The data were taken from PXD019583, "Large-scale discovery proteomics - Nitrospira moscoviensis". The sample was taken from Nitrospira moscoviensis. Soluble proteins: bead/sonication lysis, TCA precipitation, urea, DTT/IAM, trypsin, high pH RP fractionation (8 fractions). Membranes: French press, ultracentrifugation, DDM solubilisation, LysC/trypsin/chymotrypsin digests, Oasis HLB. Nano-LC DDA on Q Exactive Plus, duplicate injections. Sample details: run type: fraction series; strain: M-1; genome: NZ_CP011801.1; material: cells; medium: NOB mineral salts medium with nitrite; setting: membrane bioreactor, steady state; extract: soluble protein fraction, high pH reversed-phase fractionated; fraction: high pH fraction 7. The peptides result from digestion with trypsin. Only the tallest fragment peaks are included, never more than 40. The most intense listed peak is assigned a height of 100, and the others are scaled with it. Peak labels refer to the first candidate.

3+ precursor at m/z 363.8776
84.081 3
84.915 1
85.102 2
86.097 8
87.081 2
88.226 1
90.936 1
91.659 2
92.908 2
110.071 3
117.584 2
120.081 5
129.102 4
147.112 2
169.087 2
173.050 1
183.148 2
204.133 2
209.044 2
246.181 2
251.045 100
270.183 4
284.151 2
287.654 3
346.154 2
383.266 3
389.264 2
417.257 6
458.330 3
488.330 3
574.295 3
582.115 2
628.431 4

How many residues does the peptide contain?
Residues: 9.

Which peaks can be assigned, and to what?
147.112 y1 +K; 204.133 y2 +G; 574.295 y5 +PLC[Carbamidomethyl]; 287.654 y5++; 417.257 b3 +RIF; 129.102 y1-H2O; 346.154 y3-H2O; 389.264 a3; 84.081 imm K-NH3; 86.097 imm L/I; 120.081 imm F

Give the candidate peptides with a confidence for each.
RIFVPLC[Carbamidomethyl]GK (prob. 99%)

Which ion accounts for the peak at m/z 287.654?
For m/z 287.654, the assignment is y5++: the last 5 residues (PLCGK), charge 2+.

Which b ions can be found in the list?
b3.

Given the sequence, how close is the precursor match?
m/z calculated: 363.8794. Resulting error: -5.0 ppm.

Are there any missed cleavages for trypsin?
Yes; the enzyme missed 1, after R1.